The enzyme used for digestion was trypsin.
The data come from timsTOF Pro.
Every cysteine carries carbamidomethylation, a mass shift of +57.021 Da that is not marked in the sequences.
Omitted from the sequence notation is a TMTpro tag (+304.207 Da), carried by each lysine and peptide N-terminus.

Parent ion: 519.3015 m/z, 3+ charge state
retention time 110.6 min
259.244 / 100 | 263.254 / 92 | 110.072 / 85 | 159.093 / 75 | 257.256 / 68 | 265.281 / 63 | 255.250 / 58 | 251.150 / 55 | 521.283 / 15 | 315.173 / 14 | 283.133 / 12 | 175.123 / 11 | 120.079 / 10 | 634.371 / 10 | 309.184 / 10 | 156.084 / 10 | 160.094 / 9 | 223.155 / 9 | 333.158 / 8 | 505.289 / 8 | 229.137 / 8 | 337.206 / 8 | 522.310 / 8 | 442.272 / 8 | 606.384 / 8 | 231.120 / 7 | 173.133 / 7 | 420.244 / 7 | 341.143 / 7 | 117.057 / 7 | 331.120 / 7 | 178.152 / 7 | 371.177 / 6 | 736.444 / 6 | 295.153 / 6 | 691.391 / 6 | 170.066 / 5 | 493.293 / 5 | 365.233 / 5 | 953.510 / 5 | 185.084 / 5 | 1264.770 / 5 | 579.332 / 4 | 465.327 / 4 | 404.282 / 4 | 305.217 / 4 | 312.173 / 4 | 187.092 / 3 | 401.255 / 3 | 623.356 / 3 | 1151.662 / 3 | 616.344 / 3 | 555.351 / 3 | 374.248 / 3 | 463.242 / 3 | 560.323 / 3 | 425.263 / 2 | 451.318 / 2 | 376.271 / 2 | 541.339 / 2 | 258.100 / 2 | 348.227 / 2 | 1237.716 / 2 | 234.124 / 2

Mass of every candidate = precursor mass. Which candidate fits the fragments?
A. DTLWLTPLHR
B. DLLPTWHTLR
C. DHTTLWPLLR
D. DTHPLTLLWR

Candidate A. Compare the matched b and y ions: 9 for A, 2 for B, 2 for C and 4 for D.

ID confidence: very strong
Ions assigned:
312.173 → y2
425.263 → y3
522.310 → y4
623.356 → y5
736.444 → y6
420.244 → b1
521.283 → b2
634.371 → b3
691.391 → b9²⁺
295.153 → y2-NH3
505.289 → y4-NH3
560.323 → y9-NH3²⁺
493.293 → a2
606.384 → a3
110.072 → imm H
159.093 → imm W